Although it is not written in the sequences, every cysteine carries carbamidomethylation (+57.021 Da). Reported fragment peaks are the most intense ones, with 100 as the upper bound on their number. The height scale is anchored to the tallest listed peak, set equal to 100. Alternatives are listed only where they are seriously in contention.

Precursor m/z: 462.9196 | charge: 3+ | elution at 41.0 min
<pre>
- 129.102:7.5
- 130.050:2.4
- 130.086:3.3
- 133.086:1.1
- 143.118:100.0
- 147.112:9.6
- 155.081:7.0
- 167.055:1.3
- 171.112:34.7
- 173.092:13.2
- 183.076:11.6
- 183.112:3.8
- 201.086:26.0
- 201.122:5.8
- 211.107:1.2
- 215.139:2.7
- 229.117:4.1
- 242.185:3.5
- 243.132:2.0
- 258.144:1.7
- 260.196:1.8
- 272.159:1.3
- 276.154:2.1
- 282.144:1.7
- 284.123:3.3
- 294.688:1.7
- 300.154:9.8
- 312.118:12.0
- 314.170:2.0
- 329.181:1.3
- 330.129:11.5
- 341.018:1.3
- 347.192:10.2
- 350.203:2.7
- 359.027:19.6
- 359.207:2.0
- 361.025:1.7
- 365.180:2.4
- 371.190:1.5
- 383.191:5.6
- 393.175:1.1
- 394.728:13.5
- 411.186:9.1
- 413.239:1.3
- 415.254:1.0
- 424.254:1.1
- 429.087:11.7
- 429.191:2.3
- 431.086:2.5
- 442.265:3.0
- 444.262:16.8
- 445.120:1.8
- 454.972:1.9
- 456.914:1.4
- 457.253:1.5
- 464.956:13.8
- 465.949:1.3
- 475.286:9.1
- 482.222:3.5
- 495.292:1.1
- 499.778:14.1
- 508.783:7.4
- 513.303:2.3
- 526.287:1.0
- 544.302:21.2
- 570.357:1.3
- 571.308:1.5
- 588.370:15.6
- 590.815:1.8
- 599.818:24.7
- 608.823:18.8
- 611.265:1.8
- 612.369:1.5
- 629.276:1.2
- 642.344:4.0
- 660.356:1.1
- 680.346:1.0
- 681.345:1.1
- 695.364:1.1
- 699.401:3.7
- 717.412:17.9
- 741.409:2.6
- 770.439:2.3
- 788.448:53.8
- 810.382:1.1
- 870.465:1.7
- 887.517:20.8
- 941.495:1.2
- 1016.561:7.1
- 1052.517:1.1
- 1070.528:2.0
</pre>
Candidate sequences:
* GLEAEVAELKAEK | near certain, 99%
Precursor error: -2.3 ppm; Explained intensity: 81%; Backbone bonds with an ion: 11 of 12; Organism: Homo sapiens; Precursor neutral mass: 1385.737 Da; Residues whose order the peaks leave open: G1-L2
What each peak is: 147.112 y1, 276.154 y2, 347.192 y3, 475.286 y4, 588.370 y5, 294.688 y5^2, 717.412 y6, 359.207 y6^2, 788.448 y7, 394.728 y7^2, 887.517 y8, 444.262 y8^2, 1016.561 y9, 508.783 y9^2, 544.302 y10^2, 608.823 y11^2, 171.112 b2, 300.154 b3, 371.190 b4, 129.102 y1-H2O, 130.086 y1-NH3, 258.144 y2-H2O, 329.181 y3-H2O, 570.357 y5-H2O, 699.401 y6-H2O, 350.203 y6-H2O^2, 770.439 y7-H2O, 499.778 y9-H2O^2, 599.818 y11-H2O^2, 282.144 b3-H2O, 482.222 b5-H2O, 143.118 a2, 272.159 a3, 456.914 p-H2O^3, 173.092 internal EA-CO, 183.076 internal EA-H2O, 201.086 internal EA, 201.122 internal EV-CO, 211.107 internal EV-H2O, 215.139 internal LE-CO, 229.117 internal EV, 242.185 internal LK, 243.132 internal LE, 312.118 internal EAE-H2O, 314.170 internal LEA, 330.129 internal EAE, 413.239 internal VAEL, 442.265 internal AELK, 457.253 p-H2O^3 isotope

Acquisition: This one is from Homo sapiens. Protein digestion was performed with trypsin. Peptides were fragmented with HCD.